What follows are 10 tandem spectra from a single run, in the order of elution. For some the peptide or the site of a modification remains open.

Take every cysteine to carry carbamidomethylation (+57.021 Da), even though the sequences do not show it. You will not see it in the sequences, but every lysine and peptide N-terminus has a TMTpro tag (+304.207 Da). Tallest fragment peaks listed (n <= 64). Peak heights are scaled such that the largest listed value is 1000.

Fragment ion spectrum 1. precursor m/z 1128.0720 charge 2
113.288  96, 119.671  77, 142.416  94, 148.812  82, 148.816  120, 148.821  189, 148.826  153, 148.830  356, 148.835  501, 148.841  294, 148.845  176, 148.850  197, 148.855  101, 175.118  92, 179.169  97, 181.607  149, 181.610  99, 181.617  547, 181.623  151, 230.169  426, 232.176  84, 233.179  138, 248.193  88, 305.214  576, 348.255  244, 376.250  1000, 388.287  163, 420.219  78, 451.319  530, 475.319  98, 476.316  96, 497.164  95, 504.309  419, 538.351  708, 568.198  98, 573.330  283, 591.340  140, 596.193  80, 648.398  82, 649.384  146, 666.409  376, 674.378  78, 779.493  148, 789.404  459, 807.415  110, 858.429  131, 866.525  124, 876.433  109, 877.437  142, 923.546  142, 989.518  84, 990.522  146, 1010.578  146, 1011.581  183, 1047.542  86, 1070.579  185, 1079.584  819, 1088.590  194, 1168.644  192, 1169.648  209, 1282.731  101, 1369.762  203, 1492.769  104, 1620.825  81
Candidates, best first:
* AQSTDS[Phospho]LGTSGSLQSK	good
* AQST[Phospho]DSLGTSGSLQSK	speculative
These differ only in where the modification sits.
Modified residues: phosphorylation on S6 | Protein's organism: Homo sapiens | Observed mass: 2254.129 Da
Peak assignments (best match): 451.319 y1 | 538.351 y2 | 666.409 y3 | 779.493 y4 | 866.525 y5 | 923.546 y6 | 1010.578 y7 | 1168.644 y9 | 376.250 b1 | 504.309 b2 | 591.340 b3 | 807.415 b5 | 648.398 y3-H2O | 649.384 y3-NH3 | 573.330 b3-H2O | 674.378 b4-H2O | 789.404 b5-H2O | 989.518 b7-H3PO4 | 348.255 a1 | 476.316 a2 | 497.164 internal-TDS[Phospho]L | 305.214 whole tag | 1011.581 y7 13C | 1169.648 y9 13C

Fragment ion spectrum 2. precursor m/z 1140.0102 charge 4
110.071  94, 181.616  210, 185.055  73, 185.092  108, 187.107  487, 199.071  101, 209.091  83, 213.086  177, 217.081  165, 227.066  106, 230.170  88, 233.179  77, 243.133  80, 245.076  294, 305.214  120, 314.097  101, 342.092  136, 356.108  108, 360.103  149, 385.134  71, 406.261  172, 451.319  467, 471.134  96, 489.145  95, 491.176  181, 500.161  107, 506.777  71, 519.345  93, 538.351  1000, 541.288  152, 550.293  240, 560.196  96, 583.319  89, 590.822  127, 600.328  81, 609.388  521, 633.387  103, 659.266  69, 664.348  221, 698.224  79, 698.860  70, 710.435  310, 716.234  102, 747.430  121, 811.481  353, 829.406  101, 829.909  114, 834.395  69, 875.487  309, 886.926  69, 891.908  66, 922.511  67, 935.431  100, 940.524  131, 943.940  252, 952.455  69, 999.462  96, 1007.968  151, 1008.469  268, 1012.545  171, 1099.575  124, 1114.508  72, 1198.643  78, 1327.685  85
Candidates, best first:
* TINNQHSVESQDNDQPDYDS[Phospho]VASDEDTDLETTASK	speculative
* TINNQHSVESQDNDQPDYDSVAS[Phospho]DEDTDLETTASK	speculative
* TINNQHSVESQDNDQPDYDSVASDEDT[Phospho]DLETTASK	speculative
* TINNQHSVESQDNDQPDY[Phospho]DSVASDEDTDLETTASK	speculative
These differ only in where the modification sits.
Protein's organism: Homo sapiens | Observed mass: 4556.012 Da
Peak assignments (best match): 451.319 y1 | 538.351 y2 | 609.388 y3 | 710.435 y4 | 811.481 y5 | 940.524 y6 | 406.261 b1 | 519.345 b2 | 633.387 b3 | 747.430 b4 | 875.487 b5 | 1012.545 b6 | 506.777 b6++ | 1099.575 b7 | 550.293 b7++ | 1198.643 b8 | 1327.685 b9 | 664.348 b9++ | 829.406 b12++ | 943.940 b14++ | 1007.968 b15++ | 922.511 y6-H2O | 541.288 b7-H2O++ | 590.822 b8-H2O++ | 698.860 b10-H2O++ | 935.431 b14-NH3++ | 999.462 b15-NH3++ | 185.092 internal-PD-CO | 187.107 internal-SV | 199.071 internal-ES-H2O | 213.086 internal-PD | 217.081 internal-ES | 227.066 internal-DE-H2O | 243.133 internal-LE | 245.076 internal-DE | 342.092 internal-DED-H2O | 360.103 internal-DED | 491.176 internal-PDYD | 110.071 immonium H | 305.214 whole tag | 829.909 b12++ 13C | 1008.469 b15++ 13C

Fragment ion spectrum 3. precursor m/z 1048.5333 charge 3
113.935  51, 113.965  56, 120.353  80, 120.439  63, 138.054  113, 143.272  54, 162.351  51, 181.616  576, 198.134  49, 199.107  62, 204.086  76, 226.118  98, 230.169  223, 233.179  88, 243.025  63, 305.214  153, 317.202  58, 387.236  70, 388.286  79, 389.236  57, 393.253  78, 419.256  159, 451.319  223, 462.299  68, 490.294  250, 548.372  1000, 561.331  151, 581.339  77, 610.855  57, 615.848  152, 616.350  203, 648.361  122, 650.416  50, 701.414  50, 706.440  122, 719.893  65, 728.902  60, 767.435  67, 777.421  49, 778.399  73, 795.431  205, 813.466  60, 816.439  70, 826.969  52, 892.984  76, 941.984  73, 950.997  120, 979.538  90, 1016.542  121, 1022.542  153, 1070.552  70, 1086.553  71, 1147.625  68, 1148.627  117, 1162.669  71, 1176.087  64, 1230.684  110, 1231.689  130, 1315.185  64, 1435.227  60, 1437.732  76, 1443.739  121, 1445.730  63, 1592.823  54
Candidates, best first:
* NAASFPLRS[Phospho]PQPVCSPAGSEGTPK	good
* NAASFPLRSPQPVCS[Phospho]PAGSEGTPK	speculative
These differ only in where the modification sits.
Modified residues: phosphorylation on S9 | Protein's organism: Homo sapiens | Observed mass: 3142.578 Da
Peak assignments (best match): 451.319 y1 | 548.372 y2 | 706.440 y4 | 979.538 y7 | 1147.625 y9 | 419.256 b1 | 490.294 b2 | 561.331 b3 | 648.361 b4 | 795.431 b5 | 581.339 b8++ | 777.421 b5-H2O | 778.399 b5-NH3 | 1230.684 b9-H3PO4 | 615.848 b9-H3PO4++ | 462.299 a2 | 767.435 a5 | 226.118 internal-PAG | 305.214 whole tag | 616.350 b9-H3PO4++ 13C | 1231.689 b9-H3PO4 13C

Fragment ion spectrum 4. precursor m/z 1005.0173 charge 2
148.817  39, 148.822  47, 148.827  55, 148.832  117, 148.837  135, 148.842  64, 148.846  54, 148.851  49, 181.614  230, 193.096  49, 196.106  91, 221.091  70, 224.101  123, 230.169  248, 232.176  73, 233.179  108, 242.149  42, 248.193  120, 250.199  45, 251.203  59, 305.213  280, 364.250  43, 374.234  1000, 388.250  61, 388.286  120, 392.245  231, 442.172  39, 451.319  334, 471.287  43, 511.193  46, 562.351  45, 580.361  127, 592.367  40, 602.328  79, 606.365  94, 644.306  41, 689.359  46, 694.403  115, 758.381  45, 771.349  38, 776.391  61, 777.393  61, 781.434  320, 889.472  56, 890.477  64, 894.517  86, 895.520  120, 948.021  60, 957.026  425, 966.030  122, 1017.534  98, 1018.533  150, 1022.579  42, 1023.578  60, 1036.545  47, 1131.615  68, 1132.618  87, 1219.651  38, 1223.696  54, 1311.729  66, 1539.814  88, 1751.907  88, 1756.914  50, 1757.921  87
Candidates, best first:
* S[Phospho]PMSSLQISNEK	good
* SPMS[Phospho]SLQISNEK	speculative
These differ only in where the modification sits.
Modified residues: phosphorylation on S1 | Protein's organism: Homo sapiens | Observed mass: 2008.020 Da
Peak assignments (best match): 451.319 y1 | 580.361 y2 | 694.403 y3 | 781.434 y4 | 894.517 y5 | 1022.579 y6 | 562.351 y2-H2O | 471.287 b2-H3PO4 | 602.328 b3-H3PO4 | 689.359 b4-H3PO4 | 776.391 b5-H3PO4 | 889.472 b6-H3PO4 | 1017.534 b7-H3PO4 | 644.306 internal-PMSSLQ | 305.213 whole tag | 777.393 b5-H3PO4 13C

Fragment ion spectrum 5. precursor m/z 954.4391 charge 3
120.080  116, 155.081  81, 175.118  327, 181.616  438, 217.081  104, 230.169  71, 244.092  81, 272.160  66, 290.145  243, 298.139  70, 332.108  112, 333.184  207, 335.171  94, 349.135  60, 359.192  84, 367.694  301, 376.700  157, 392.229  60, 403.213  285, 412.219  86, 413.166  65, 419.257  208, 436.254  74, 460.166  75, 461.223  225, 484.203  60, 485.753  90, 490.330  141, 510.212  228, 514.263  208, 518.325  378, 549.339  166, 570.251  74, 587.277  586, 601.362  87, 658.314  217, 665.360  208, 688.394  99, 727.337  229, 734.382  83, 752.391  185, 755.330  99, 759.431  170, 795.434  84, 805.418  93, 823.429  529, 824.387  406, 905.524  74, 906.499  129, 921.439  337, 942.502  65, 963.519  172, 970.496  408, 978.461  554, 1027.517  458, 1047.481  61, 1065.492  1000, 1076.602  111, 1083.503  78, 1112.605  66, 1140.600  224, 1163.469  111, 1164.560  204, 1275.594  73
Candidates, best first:
* NVM[Oxidation]SAFGLTDDQVSGPPS[Phospho]APAEDR	firm
Modified residues: oxidation on M3 and phosphorylation on S18 | Protein's organism: Homo sapiens | Observed mass: 2860.295 Da
Peak assignments: 175.118 y1 | 290.145 y2 | 587.277 y5 | 658.314 y6 | 510.212 y9++ | 1163.469 y11 | 419.257 b1 | 518.325 b2 | 665.360 b3 | 752.391 b4 | 823.429 b5 | 970.496 b6 | 1027.517 b7 | 1140.600 b8 | 570.251 y5-NH3 | 727.337 y7-H3PO4 | 824.387 y8-H3PO4 | 921.439 y9-H3PO4 | 461.223 y9-H3PO4++ | 978.461 y10-H3PO4 | 1065.492 y11-H3PO4 | 1164.560 y12-H3PO4 | 601.362 b3-CH4SO | 688.394 b4-CH4SO | 734.382 b4-H2O | 759.431 b5-CH4SO | 805.418 b5-H2O | 906.499 b6-CH4SO | 963.519 b7-CH4SO | 1076.602 b8-CH4SO | 490.330 a2 | 795.434 a5 | 942.502 a6 | 1112.605 a8 | 155.081 internal-GP | 217.081 internal-TD | 244.092 internal-DQ | 272.160 internal-GLT | 298.139 internal-PAE | 332.108 internal-TDD | 413.166 internal-PAED | 460.166 internal-TDDQ | 120.080 immonium F

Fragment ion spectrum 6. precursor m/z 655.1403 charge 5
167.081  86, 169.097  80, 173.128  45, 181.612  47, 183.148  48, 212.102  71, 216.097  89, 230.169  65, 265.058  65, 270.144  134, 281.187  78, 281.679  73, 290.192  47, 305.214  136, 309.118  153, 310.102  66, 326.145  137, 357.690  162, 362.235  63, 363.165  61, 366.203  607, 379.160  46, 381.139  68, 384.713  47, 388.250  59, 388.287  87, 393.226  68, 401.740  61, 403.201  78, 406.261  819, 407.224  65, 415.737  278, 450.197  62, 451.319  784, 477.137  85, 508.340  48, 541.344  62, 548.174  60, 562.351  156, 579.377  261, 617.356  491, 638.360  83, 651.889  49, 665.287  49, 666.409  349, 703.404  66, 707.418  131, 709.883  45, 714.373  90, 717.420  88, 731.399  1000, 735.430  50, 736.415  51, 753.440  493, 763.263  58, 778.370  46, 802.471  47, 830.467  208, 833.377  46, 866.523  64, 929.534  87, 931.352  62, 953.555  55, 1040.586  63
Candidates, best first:
* TPNNVVST[Phospho]PAPSPDASQLASSLSSQK	tentative
* TPNNVVS[Phospho]TPAPSPDASQLASSLSSQK	speculative
* TPNNVVSTPAPS[Phospho]PDASQLASSLSSQK	speculative
These differ only in where the modification sits.
Protein's organism: Homo sapiens | Observed mass: 3270.665 Da
Peak assignments (best match): 451.319 y1 | 579.377 y2 | 290.192 y2++ | 666.409 y3 | 753.440 y4 | 866.523 y5 | 953.555 y6 | 1040.586 y7 | 406.261 b1 | 617.356 b3 | 731.399 b4 | 830.467 b5 | 929.534 b6 | 562.351 y2-NH3 | 281.679 y2-NH3++ | 735.430 y4-H2O | 736.415 y4-NH3 | 714.373 b4-NH3 | 703.404 a4 | 802.471 a5 | 169.097 internal-PA | 212.102 internal-PN | 216.097 internal-SQ | 326.145 internal-PNN | 305.214 whole tag

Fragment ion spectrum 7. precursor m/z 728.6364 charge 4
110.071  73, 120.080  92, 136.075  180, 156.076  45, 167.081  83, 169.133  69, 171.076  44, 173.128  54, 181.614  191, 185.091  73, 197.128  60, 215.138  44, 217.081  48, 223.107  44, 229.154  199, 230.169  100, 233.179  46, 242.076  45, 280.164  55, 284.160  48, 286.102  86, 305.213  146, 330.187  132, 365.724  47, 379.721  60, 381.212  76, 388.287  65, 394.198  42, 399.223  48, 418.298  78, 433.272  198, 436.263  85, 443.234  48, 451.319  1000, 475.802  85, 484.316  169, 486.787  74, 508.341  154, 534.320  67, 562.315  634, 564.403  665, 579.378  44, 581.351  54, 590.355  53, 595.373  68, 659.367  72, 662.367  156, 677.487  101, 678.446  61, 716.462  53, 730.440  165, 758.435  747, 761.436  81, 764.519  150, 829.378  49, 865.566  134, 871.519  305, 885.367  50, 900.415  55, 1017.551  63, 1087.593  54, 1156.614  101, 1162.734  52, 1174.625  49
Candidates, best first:
* QEPVITDSYSGST[Phospho]PSITSLIK	tentative
* QEPVITDSYS[Phospho]GSTPSITSLIK	speculative
* QEPVITDSYSGS[Phospho]TPSITSLIK	speculative
These differ only in where the modification sits.
Protein's organism: Homo sapiens | Observed mass: 2910.516 Da
Peak assignments (best match): 451.319 y1 | 564.403 y2 | 677.487 y3 | 764.519 y4 | 865.566 y5 | 1162.734 y8 | 433.272 b1 | 562.315 b2 | 659.367 b3 | 758.435 b4 | 871.519 b5 | 1087.593 b7 | 1174.625 b8 | 1156.614 b8-H2O | 534.320 a2 | 730.440 a4 | 167.081 internal-PS-H2O | 169.133 internal-PV-CO | 185.091 internal-PS | 197.128 internal-PV | 215.138 internal-IT | 217.081 internal-TD | 399.223 internal-PSIT | 136.075 immonium Y | 305.213 whole tag

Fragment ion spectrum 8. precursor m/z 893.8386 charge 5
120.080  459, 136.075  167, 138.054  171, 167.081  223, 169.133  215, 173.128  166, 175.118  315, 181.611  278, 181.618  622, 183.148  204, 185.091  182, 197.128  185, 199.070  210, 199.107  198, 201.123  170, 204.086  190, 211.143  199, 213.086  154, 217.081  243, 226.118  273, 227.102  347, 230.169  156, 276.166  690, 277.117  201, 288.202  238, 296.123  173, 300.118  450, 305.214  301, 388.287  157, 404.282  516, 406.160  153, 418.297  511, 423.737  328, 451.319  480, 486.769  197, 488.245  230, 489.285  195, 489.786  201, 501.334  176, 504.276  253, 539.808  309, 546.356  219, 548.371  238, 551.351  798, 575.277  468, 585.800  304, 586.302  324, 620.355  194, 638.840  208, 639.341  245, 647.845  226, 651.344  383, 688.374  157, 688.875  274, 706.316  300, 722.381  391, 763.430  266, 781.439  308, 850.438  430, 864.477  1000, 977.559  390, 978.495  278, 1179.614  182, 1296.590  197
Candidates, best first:
* VFPSEITDT[Phospho]VAASTAQSPGM[Oxidation]NLSHSASSLSLQQAFSELR	speculative
* VFPSEITDTVAASTAQS[Phospho]PGM[Oxidation]NLSHSASSLSLQQAFSELR	speculative
* VFPSEITDTVAASTAQSPGM[Oxidation]NLSHSASSLS[Phospho]LQQAFSELR	speculative
* VFPSEITDTVAASTAQSPGM[Oxidation]NLSHSASS[Phospho]LSLQQAFSELR	speculative
These differ only in where the modification sits.
Observed mass: 4464.157 Da
Peak assignments (best match): 175.118 y1 | 288.202 y2 | 504.276 y4 | 651.344 y5 | 722.381 y6 | 850.438 y7 | 978.495 y8 | 404.282 b1 | 551.351 b2 | 864.477 b5 | 977.559 b6 | 120.080 immonium F | 305.214 whole tag

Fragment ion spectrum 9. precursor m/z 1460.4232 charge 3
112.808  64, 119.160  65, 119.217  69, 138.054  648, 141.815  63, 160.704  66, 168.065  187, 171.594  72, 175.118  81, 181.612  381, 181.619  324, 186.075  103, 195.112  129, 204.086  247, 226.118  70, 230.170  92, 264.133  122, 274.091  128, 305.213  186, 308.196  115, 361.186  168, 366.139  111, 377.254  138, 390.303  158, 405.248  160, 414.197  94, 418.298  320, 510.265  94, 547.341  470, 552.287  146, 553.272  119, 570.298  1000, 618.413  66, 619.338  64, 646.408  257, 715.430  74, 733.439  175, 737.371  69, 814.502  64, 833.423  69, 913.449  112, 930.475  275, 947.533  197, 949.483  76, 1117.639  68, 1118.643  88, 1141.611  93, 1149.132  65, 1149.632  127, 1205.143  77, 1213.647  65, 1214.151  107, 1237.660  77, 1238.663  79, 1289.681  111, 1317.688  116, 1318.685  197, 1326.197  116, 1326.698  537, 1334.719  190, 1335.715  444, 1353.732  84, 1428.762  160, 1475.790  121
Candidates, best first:
* LEVSVDGLTLSPDPEERPGAEGAPLLPPPLPPPS[Phospho]PPGSGR	good
Modified residues: phosphorylation on S34 | Protein's organism: Homo sapiens | Observed mass: 4378.248 Da
Peak assignments: 175.118 y1 | 570.298 y6 | 418.298 b1 | 547.341 b2 | 646.408 b3 | 733.439 b4 | 947.533 b6 | 1117.639 b8 | 552.287 y6-H2O | 553.272 y6-NH3 | 833.423 y9-H3PO4 | 930.475 y10-H3PO4 | 1237.660 y13-H3PO4 | 619.338 y13-H3PO4++ | 1334.719 y14-H3PO4 | 1326.197 y27-H3PO4++ | 715.430 b4-H2O | 814.502 b5-H2O | 390.303 a1 | 618.413 a3 | 226.118 internal-PGA | 308.196 internal-LPP | 405.248 internal-LPPP | 305.213 whole tag | 1118.643 b8 13C | 1238.663 y13-H3PO4 13C

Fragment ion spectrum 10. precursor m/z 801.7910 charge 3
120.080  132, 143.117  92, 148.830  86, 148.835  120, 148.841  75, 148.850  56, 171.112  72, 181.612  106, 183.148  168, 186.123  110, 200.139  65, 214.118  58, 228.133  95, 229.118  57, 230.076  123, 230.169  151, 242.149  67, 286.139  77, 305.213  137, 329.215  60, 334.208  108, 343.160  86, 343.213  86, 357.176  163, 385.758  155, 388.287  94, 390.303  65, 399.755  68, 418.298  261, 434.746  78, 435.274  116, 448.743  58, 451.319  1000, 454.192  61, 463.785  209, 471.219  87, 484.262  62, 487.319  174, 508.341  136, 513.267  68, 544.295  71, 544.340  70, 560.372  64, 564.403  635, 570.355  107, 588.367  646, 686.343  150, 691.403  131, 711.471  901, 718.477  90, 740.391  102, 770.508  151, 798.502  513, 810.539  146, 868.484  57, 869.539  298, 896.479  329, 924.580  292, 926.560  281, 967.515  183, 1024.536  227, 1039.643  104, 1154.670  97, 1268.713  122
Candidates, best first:
* LS[Phospho]TPIAGLDNINVFLK	fair
* LST[Phospho]PIAGLDNINVFLK	speculative
These differ only in where the modification sits.
Protein's organism: Homo sapiens | Observed mass: 2402.351 Da
Peak assignments (best match): 451.319 y1 | 564.403 y2 | 711.471 y3 | 810.539 y4 | 924.580 y5 | 418.298 b1 | 686.343 b3 | 896.479 b5 | 967.515 b6 | 1024.536 b7 | 487.319 b2-H3PO4 | 588.367 b3-H3PO4 | 798.502 b5-H3PO4 | 869.539 b6-H3PO4 | 926.560 b7-H3PO4 | 1039.643 b8-H3PO4 | 1154.670 b9-H3PO4 | 1268.713 b10-H3PO4 | 390.303 a1 | 868.484 a5 | 143.117 internal-GL-CO | 171.112 internal-GL | 186.123 internal-NV-CO | 200.139 internal-NI-CO | 214.118 internal-NV | 228.133 internal-NI | 229.118 internal-LD | 230.076 internal-DN | 242.149 internal-IAG | 286.139 internal-GLD | 343.160 internal-LDN | 357.176 internal-AGLD | 120.080 immonium F | 305.213 whole tag

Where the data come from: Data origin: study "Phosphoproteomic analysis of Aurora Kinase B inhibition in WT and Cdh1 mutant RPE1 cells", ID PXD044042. The material is from Homo sapiens. Urea lysis, reduction/alkylation, LysC/trypsin digestion, TMT16 labelling, pooling, Fe-NTA phosphopeptide enrichment, StageTip desalting; hrMS2 on Orbitrap Eclipse (flow-through fractionated by basic reverse phase for RTS-SPS-MS3). Protease: trypsin. The instrument in this experiment was Orbitrap Eclipse; ions were fragmented by HCD.